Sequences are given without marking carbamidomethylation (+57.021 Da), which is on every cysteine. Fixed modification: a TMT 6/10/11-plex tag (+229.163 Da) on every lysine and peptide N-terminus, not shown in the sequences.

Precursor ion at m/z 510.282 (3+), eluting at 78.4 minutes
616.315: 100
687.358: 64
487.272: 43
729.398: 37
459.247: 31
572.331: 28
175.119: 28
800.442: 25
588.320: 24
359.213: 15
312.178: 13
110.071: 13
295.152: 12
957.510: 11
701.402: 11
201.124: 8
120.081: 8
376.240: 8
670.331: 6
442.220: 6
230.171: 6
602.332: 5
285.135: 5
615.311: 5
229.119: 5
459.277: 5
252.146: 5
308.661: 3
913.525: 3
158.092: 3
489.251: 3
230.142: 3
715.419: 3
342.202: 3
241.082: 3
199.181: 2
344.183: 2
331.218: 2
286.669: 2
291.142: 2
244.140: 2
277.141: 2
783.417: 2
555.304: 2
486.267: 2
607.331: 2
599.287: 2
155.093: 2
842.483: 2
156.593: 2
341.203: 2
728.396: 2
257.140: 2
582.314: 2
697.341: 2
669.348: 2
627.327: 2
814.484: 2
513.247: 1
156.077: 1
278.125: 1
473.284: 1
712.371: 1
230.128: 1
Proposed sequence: EQELIDIFHR
Estimated confidence: confident
Elemental formula: C66[13C]4H110N17[15N]O20
Theoretical neutral mass: 1527.8248 Da
Explained intensity: 89%
Bonds covered: 9 of 9
Species: Synechococcus elongatus
Residues whose order the peaks leave open: none
Ions assigned: {"110.071": "immonium H", "120.081": "immonium F", "156.593": "y(2)++", "158.092": "y(1)-NH3+", "175.119": "y(1)+", "201.124": "int. ID-CO", "229.119": "int. ID", "230.128": "y(3)++", "230.171": "tag ion", "257.140": "int. FH-CO", "285.135": "int. FH", "286.669": "y(4)++", "295.152": "y(2)-NH3+", "312.178": "y(2)+", "331.218": "a(1)+", "342.202": "int. LID", "344.183": "y(5)++", "359.213": "b(1)+", "442.220": "y(3)-NH3+", "459.247": "y(3)+", "459.277": "a(2)+", "487.272": "b(2)+", "513.247": "int. DIFH", "555.304": "y(4)-NH3+", "572.331": "y(4)+", "588.320": "a(3)+", "599.287": "b(3)-NH3+", "616.315": "b(3)+", "669.348": "y(5)-H2O+", "670.331": "y(5)-NH3+", "687.358": "y(5)+", "701.402": "a(4)+", "712.371": "b(4)-NH3+", "729.398": "b(4)+", "783.417": "y(6)-NH3+", "800.442": "y(6)+", "814.484": "a(5)+", "842.483": "b(5)+", "913.525": "y(7)+", "957.510": "b(6)+"}

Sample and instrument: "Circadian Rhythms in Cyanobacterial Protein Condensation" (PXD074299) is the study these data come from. Taxonomy: Synechococcus elongatus PCC 7942 = FACHB-805. Sample details: strain: PCC 7942; time: dawn; extract: soluble supernatant fraction. Digested with trypsin. Fragment spectra were generated by HCD and measured on Orbitrap Fusion Lumos.